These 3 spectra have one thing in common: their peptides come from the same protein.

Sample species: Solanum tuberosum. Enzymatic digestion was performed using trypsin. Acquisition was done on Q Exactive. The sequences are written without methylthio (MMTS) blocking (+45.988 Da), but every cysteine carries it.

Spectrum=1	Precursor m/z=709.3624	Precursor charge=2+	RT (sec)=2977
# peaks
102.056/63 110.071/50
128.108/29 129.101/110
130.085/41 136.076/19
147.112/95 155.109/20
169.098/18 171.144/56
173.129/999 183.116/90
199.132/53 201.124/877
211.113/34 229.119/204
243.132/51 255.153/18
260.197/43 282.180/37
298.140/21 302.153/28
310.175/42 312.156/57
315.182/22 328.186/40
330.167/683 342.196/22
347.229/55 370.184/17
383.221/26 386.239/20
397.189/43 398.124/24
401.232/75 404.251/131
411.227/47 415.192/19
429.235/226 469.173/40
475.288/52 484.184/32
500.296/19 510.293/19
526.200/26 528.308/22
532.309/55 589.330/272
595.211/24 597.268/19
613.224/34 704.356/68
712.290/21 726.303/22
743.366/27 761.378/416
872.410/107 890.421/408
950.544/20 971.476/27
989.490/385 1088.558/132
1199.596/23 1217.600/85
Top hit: SIEVVEGDGGAGSIK
Certainty: very high, 99%
Peak labels:
173.129  a(2)
201.124  b(2)
330.167  b(3)
761.378  y(9)
890.421  y(10)
989.490  y(11)
589.330  y(7)
429.235  b(4)
229.119  int EV
1088.558  y(12)
404.251  y(4)
129.101  y(1)-H2O
872.410  y(10)-H2O
147.112  y(1)
183.116  b(2)-H2O
1217.600  y(13)
704.356  y(8)
102.056  imm. E
312.156  b(3)-H2O
347.229  y(3)
532.309  y(6)
475.288  y(5)
243.132  int IE
411.227  b(4)-H2O
260.197  y(2)
310.175  int EVV-H2O
130.085  y(1)-NH3
328.186  int EVV
971.476  y(11)-H2O
743.366  y(9)-H2O
1199.596  y(13)-H2O
528.308  b(5)
386.239  y(4)-H2O
510.293  b(5)-H2O

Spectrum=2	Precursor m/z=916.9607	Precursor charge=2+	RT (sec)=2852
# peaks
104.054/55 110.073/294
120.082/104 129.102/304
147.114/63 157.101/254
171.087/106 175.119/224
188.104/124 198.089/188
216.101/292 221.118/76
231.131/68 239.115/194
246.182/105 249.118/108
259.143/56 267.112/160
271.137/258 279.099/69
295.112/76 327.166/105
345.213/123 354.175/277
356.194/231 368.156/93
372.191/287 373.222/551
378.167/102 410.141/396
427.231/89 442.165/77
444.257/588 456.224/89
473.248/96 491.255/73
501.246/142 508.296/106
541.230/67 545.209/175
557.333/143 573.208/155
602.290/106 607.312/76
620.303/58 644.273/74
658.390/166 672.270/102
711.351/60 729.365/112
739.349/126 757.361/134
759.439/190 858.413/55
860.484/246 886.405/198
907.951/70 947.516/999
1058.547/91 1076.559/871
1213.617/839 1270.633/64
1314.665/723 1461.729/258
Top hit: GVNTFTHESTTTIAPTR
Certainty: very high, 99%
Peak labels:
947.516  y(9)
1076.559  y(10)
1213.617  y(11)
1314.665  y(12)
444.257  y(4)
373.222  y(3)
129.102  a(2)
110.073  imm. H
372.191  b(4)
354.175  b(4)-H2O
271.137  b(3)
1461.729  y(13)
860.484  y(8)
356.194  y(3)-NH3
175.119  y(1)
886.405  b(8)
239.115  int TH
759.439  y(7)
658.390  y(6)
501.246  b(5)-H2O
757.361  b(7)
739.349  b(7)-H2O
729.365  a(7)
602.290  b(6)-H2O
120.082  imm. F
368.156  int THE
1058.547  y(10)-H2O
427.231  y(4)-NH3
607.312  y(11)^2
907.951  precursor-H2O^2
620.303  b(6)
259.143  y(2)-NH3
858.413  a(8)

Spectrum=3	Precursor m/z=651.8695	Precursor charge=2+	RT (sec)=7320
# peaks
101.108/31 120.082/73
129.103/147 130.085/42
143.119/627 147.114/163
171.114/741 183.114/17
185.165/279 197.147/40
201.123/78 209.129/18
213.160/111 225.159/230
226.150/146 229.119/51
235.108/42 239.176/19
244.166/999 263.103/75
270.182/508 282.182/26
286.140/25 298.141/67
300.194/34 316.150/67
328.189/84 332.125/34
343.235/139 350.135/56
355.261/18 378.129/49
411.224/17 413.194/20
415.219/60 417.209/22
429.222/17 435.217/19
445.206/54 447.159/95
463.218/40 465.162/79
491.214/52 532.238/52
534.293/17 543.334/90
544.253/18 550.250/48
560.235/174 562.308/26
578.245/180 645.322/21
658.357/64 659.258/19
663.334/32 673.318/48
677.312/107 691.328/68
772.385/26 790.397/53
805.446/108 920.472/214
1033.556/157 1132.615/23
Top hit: GLVLDFDSLVPK
Certainty: very high, 99%
Peak labels:
244.166  y(2)
171.114  b(2)
143.119  a(2)
270.182  b(3)
185.165  int LV-CO
920.472  y(8)
147.114  y(1)
1033.556  y(9)
129.103  y(1)-H2O
343.235  y(3)
213.160  int LV
805.446  y(7)
328.189  int VLD
465.162  int DFDS
201.123  int SL
263.103  int DF
120.082  imm. F
298.141  int DSL-H2O
316.150  int DSL
415.219  int DSLV
350.135  int FDS
491.214  int LDFD
229.119  int LD
378.129  int DFD
235.108  int DF-CO
130.085  y(1)-NH3
463.218  int FDSL
332.125  int FDS-H2O
300.194  int SLV
101.108  imm. K
282.182  int SLV-H2O
1132.615  y(10)
183.114  int SL-H2O

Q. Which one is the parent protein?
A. PR10 (LOC102582578, M0ZMA9).

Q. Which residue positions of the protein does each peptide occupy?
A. GVNTFTHESTTTIAPTR (2-18), GLVLDFDSLVPK (22-33), SIEVVEGDGGAGSIK (41-55).

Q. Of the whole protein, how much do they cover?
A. 44 of 160 amino acid residues (28%).